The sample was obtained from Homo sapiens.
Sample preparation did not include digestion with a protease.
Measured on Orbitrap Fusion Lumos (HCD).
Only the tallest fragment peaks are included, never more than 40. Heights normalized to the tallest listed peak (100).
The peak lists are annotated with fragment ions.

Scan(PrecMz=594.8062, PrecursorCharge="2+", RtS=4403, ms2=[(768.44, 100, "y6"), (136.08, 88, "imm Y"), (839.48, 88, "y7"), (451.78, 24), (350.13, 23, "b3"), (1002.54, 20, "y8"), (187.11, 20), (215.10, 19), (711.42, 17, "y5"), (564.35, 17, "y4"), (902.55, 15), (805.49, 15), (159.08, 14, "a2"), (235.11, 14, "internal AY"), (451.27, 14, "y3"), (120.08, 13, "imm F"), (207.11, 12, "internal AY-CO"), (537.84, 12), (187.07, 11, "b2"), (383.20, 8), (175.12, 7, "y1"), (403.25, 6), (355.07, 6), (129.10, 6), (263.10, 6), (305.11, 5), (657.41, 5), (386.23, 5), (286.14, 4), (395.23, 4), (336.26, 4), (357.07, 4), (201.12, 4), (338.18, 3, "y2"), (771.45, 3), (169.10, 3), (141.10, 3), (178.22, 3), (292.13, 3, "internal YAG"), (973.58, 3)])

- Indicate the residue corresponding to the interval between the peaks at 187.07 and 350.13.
  Gap of 163.06 observed, consistent with residue mass 163.06 for tyrosine (Y).

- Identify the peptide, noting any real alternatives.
  DAYAGFIIYR (high)
Likely also present: DVAPPLIVHNI, 2+, precursor 594.34. Ions: b2 215.10; b3 286.14; y3 383.20; y7 805.49; y8 902.55; y9 973.58